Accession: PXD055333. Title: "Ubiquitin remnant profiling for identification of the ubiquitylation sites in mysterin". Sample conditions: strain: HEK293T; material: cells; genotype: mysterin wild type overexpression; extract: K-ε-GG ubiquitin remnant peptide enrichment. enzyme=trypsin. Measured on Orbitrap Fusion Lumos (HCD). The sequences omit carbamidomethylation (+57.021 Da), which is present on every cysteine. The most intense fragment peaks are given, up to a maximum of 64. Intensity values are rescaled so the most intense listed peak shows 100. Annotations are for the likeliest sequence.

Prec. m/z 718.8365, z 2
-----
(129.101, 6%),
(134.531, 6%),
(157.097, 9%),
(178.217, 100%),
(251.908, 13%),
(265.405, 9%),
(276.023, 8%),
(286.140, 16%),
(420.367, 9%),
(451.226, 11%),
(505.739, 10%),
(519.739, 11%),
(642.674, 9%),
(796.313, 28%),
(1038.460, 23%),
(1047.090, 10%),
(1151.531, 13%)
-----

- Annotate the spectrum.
  a2 129.101; b2 157.097; b3 286.140; y3 451.226; y6 796.313; y7 1038.460; y8 1151.531

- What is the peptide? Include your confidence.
  VGELK[GG]DDDFER
How sure: 0.99
Close rivals: n/a